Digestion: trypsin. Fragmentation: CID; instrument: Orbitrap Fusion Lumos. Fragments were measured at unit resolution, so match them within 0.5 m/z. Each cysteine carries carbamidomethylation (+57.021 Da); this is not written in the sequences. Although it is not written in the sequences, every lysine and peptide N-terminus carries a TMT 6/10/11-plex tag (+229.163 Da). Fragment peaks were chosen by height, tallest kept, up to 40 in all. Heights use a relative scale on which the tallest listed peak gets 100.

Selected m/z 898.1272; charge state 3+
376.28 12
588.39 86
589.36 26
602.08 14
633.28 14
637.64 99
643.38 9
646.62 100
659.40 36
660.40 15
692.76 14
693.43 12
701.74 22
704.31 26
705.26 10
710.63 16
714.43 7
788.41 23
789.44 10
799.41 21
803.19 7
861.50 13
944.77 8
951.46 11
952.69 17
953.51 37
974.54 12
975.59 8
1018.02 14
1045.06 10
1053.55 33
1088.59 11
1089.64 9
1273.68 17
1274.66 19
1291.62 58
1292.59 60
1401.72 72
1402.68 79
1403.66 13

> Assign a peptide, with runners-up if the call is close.
TLAQAM(ox)LNNAQPDQYEAPDK 99%

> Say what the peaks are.
ion	m/z
y1	376.28
y3	588.39
y4	659.40
y5	788.41
y6	951.46
y9	1291.62
y9++	646.62
y10++	710.63
y12++	803.19
b4	643.38
b5	714.43
b6	861.50
b7	974.54
b8	1088.59
b10	1273.68
b10++	637.64
b11	1401.72
y9-NH3	1274.66
y10-NH3	1402.68
b15-NH3++	944.77
y3 M+1	589.36
y4 M+1	660.40
y5 M+1	789.44
b7 M+1	975.59
y10-NH3 M+1	1403.66

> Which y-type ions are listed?
y1, y3, y4, y5, y6, y9, y10 and y12.

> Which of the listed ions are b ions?
b4, b5, b6, b7, b8, b10 and b11.

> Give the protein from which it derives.
Transportin-1 (TNPO1, Q92973), residues 627 to 646.